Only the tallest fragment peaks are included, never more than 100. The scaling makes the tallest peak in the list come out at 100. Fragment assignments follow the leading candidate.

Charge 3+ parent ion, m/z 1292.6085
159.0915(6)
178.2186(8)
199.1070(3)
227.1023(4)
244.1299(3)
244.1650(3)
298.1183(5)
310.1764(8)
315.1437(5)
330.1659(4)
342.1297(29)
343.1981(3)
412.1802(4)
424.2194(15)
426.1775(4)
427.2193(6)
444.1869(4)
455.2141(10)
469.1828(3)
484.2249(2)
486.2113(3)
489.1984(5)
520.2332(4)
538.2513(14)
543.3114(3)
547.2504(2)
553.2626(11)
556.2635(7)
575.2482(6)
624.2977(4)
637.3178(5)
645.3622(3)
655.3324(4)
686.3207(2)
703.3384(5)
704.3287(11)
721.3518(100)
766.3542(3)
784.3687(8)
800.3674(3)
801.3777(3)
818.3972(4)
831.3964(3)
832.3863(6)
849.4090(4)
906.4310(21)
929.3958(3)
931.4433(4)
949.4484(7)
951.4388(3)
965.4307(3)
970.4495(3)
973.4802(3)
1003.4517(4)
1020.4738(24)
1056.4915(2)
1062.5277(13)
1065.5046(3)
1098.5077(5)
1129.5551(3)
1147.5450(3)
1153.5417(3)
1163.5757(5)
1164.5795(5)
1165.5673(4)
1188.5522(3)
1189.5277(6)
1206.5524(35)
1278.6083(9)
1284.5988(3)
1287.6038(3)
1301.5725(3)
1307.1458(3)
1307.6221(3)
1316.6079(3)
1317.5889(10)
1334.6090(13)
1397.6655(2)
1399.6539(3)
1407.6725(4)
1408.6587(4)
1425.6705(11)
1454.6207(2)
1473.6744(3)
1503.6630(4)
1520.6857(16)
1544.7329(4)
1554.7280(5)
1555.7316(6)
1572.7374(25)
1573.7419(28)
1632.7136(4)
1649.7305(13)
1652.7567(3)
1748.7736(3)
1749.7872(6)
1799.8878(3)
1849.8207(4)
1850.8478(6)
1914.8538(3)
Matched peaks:
ion	m/z
y2	310.1764
y3	424.2194
y4	553.2626
y5	624.2977
y6	721.3518
y7	849.4090
y8	906.4310
y9	1020.4738
y10	1206.5524
y11	1334.6090
y12	1520.6857
y13	1649.7305
y14	1748.7736
y15	1849.8207
b2	244.1299
b3	343.1981
b5	543.3114
b7	818.3972
b8	949.4484
b9	1062.5277
b10	1163.5757
b11	1278.6083
b12	1425.6705
b13	1572.7374
y6-H2O	703.3384
y6-NH3	704.3287
y7-H2O	831.3964
y7-NH3	832.3863
y9-NH3	1003.4517
y10-H2O	1188.5522
y10-NH3	1189.5277
y11-H2O	1316.6079
y11-NH3	1317.5889
y12-NH3	1503.6630
y13-NH3	1632.7136
b2-NH3	227.1023
b7-NH3	801.3777
b8-H2O	931.4433
b12-H2O	1407.6725
b12-NH3	1408.6587
b13-H2O	1554.7280
b13-NH3	1555.7316
b14-NH3	1652.7567
int WQ	315.1437
int ITD	330.1659
int PED	342.1297
int PAEN	412.1802
int EWQ-H2O	426.1775
int EWQ	444.1869
int PEDI	455.2141
int QWNG	486.2113
int FPED	489.1984
int PEDIT	556.2635
int PAENY	575.2482
int PEDITV	655.3324
imm W	159.0915
b10+i	1164.5795
b13+i	1573.7419
y14+i	1749.7872
Best match: DKVSLTC[Propionamide]MITDFFPEDITVEWQWNGQPAENYK (more likely than not, 70%)

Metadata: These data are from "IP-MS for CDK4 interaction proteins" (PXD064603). The sample is from Homo sapiens. Recorded for this sample: strain: HEK-293T; material: cells; genotype: Flag-CDK4 overexpression; treatment: anti-Flag immunoprecipitation; time: 48 h after transfection; extract: Flag M2-agarose pull-down, SDS-PAGE. Proteins were proteolysed with trypsin. The instrument was Orbitrap Fusion Lumos, and the fragmentation method was HCD.